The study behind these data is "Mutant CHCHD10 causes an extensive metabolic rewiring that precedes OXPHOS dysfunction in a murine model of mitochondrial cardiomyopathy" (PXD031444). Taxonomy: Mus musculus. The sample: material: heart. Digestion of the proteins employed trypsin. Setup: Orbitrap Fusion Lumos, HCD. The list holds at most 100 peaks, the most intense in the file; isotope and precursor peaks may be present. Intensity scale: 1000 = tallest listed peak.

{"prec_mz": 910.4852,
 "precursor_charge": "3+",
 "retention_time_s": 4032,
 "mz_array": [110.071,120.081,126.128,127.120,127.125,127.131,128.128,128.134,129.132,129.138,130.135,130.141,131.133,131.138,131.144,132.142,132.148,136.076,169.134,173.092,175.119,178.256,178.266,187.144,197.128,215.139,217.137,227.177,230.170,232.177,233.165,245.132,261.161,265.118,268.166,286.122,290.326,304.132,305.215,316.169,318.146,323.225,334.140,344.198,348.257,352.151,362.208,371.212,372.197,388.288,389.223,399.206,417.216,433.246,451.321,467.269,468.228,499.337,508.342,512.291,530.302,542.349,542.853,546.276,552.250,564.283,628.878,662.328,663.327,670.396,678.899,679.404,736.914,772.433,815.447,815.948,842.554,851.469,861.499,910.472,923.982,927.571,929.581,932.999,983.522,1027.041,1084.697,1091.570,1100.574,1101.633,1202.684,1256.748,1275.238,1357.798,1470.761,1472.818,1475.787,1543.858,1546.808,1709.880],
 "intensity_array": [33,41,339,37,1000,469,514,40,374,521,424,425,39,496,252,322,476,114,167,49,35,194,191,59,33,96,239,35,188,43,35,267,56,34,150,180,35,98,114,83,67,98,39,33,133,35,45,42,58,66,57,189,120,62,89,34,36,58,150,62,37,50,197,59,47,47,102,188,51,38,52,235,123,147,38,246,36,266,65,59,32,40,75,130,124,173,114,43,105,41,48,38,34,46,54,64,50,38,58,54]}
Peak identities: 451.321 is y1, 508.342 is y2, 499.337 is y4 2+, 1084.697 is y5, 542.853 is y5 2+, 1256.748 is y7, 628.878 is y7 2+, 1357.798 is y8, 679.404 is y8 2+, 1472.818 is y9, 736.914 is y9 2+, 1543.858 is y10, 772.433 is y10 2+, 815.948 is y11 2+, 851.469 is y12 2+, 932.999 is y13 2+, 983.522 is y14 2+, 1027.041 is y15 2+, 1100.574 is y16 2+, 245.132 is b2, 316.169 is b3, 417.216 is b4, 530.302 is b5, 670.396 is y8-H2O 2+, 1091.570 is y16-H2O 2+, 399.206 is b4-H2O, 512.291 is b5-H2O, 217.137 is a2, 389.223 is a4, 173.092 is int(AT), 187.144 is int(TL-CO), 197.128 is int(TL-H2O), 215.139 is int(TL), 233.165 is int(LF-CO), 261.161 is int(LF), 265.118 is int(TY), 286.122 is int(MAT-H2O), 304.132 is int(MAT), 334.140 is int(STY-H2O), 344.198 is int(TLF-H2O), 352.151 is int(STY), 362.208 is int(TLF), 433.246 is int(ATLF), 120.081 is F immonium, 136.076 is Y immonium, 305.215 is intact tag, 126.128 is reporter, 127.120 is reporter, 127.125 is reporter, 127.131 is reporter, 128.128 is reporter, 128.134 is reporter, 129.132 is reporter, 129.138 is reporter, 130.135 is reporter, 130.141 is reporter, 131.133 is reporter, 131.138 is reporter, 131.144 is reporter, 132.142 is reporter, 132.148 is reporter
Sequences that fit: {"LMATLFSTYASADTGDSGK(+304.21)GK(+304.21)": 0.99}
Modified residues: a TMTpro tag on K19 and a TMTpro tag on K21
Formula: C107[13C]14H195N25[15N]4O39S
Calculated monoisotopic mass: 2728.4239 Da
Error: +3.6 ppm
Cleavages seen: 17 of 20
Protein: Myosin-6 (Myh6, Q02566)
Protein positions: 617-637
Precursor neutral mass: 2728.434 Da
Order not fixed by the main ion series: L1-M2, G15-D16, G18-K19